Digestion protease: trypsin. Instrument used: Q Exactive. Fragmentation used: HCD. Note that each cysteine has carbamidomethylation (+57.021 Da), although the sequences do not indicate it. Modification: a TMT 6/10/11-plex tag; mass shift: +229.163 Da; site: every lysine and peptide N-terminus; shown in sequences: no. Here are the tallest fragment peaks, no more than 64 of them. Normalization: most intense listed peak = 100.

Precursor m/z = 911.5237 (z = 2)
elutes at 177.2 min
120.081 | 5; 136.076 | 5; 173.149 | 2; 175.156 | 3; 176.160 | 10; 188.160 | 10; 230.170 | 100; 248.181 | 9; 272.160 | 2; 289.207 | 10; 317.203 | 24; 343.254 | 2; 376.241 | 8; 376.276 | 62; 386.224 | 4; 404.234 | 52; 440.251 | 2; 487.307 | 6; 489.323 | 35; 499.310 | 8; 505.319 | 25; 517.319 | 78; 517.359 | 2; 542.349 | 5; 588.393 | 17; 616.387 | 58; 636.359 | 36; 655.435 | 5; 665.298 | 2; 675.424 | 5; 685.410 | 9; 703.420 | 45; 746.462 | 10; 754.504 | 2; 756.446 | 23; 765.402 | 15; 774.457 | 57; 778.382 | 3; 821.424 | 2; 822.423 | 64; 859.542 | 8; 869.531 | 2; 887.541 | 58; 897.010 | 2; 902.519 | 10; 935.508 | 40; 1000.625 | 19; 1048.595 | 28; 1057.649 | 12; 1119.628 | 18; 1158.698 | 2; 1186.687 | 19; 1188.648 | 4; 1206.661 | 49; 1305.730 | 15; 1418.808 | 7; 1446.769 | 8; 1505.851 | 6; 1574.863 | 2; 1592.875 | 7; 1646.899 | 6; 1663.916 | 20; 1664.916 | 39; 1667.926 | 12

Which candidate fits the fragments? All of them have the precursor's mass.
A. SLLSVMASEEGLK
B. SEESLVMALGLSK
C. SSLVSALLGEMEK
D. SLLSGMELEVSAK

The answer is SSLVSALLGEMEK, option C.

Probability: 99%
What each peak is: whole tag 230.170; b3 517.319; y5 822.423; y1 376.276; b7 887.541; b4 616.387; b6 774.457; b2 404.234; y9 1206.661; b5 703.420; y6 935.508; y3 636.359; a3 489.323; y7 1048.595; y2 505.319; b1 317.203; b6-H2O 756.446; b10 1186.687; b8 1000.625; y8 1119.628; a4 588.393; y4 765.402; y10 1305.730; b9 1057.649; a6 746.462; a1 289.207; prec-H2O(2+) 902.519; b5-H2O 685.410; a2 376.241; b3-H2O 499.310; b12 1446.769; a7 859.542; y11 1418.808; y12 1505.851; y2-H2O 487.307; a5 675.424; y9-H2O 1188.648; b2-H2O 386.224; internal SAL 272.160; b7-H2O 869.531; a10 1158.698